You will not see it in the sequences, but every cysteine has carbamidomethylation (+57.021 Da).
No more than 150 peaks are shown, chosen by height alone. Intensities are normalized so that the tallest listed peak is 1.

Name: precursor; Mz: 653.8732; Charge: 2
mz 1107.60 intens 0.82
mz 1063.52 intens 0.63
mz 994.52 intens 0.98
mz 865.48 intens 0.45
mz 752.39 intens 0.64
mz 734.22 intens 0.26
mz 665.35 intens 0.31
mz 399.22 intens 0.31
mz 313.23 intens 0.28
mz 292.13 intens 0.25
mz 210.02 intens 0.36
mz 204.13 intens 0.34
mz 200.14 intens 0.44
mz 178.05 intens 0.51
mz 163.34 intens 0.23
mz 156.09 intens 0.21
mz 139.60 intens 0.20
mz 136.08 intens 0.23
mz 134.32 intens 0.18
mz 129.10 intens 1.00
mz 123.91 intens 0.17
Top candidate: AKIELSGQYIGK - 99%
Modified residues: none
Precursor mass error: +2.0 ppm
Bonds covered: 6 of 11
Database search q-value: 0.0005
Order taken from the database: A1-K2, G7-I10, G11-K12
Fragment matches: 129.10 -> y1-18, 136.08 -> imm. Y, 200.14 -> b2, 204.13 -> y2, 292.13 -> QY internal, 313.23 -> b3, 665.35 -> y6, 752.39 -> y7, 865.48 -> y8, 994.52 -> y9, 1107.60 -> y10

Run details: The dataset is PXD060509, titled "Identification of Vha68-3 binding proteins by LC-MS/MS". Sampled organism(s): Drosophila melanogaster. Sample conditions: strain: S2 cell line; material: cells; extract: anti-HA immunoprecipitate, in-gel digest. The protease here was trypsin. The mass spectrometer was Orbitrap Fusion Lumos. Where isotope peaks gave a fragment's charge, it was converted to its singly charged m/z.